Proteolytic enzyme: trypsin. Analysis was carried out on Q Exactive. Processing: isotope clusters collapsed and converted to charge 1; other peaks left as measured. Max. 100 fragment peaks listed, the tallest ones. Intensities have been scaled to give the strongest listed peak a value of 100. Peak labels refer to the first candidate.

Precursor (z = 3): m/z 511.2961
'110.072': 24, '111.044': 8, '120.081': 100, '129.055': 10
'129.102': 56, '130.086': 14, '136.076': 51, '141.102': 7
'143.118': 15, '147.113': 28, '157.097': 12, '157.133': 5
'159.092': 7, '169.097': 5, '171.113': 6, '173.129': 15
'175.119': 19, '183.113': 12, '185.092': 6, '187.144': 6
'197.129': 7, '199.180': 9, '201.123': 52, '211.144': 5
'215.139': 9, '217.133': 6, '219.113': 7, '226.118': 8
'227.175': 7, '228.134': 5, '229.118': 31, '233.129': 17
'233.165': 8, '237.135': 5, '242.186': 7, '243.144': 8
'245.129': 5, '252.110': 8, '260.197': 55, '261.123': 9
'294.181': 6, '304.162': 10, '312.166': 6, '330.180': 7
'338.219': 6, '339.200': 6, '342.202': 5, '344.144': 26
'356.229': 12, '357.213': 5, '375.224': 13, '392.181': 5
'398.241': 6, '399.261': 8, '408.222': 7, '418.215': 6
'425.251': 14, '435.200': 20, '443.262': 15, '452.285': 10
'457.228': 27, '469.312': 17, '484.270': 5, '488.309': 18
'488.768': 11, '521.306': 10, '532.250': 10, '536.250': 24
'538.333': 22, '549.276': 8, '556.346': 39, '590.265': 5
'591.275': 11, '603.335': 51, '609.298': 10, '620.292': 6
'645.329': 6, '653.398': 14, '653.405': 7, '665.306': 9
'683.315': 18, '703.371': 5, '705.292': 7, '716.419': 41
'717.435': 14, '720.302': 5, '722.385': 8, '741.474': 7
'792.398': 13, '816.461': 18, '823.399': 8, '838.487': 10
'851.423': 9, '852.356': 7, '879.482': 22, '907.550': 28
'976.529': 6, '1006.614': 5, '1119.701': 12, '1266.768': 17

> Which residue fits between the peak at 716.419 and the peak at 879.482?
The step is 163.063; tyrosine (Y) has residue mass 163.063 and matches it.

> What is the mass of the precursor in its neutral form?
The expression (m/z − 1.00728) × 3 evaluates to 1530.866 Da.

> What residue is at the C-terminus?
Lysine (K)

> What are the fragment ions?
129.102 → y1-H2O
130.086 → y1-NH3
136.076 → imm. Y
147.113 → y1
226.118 → b2-NH3
242.186 → y2-H2O
243.144 → b2
260.197 → y2
338.219 → b3-H2O
339.200 → b3-NH3
342.202 → int. LDL
344.144 → int. DLD
356.229 → b3
357.213 → y3-H2O
375.224 → y3
392.181 → int. YLD
452.285 → b4-NH3
457.228 → int. LDLD
469.312 → b4
488.309 → y4
488.768 → y8++
538.333 → b5-H2O
556.346 → b5
603.335 → y5
653.398 → b6
716.419 → y6
816.461 → b7
879.482 → y7
976.529 → y8

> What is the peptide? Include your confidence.
NKLISPYLDLDIK - secure, 99%

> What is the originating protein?
Isocitrate dehydrogenase [NADP] (NEMVEDRAFT_v1g205753, A7S2F7), residues 11 to 23.

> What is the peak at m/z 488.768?
m/z 488.768 is labelled y8++, which refers to the last 8 residues (PYLDLDIK), charge 2+.

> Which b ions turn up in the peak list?
b2, b3, b4, b5, b6 and b7.

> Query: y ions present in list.
y1, y2, y3, y4, y5, y6, y7 and y8.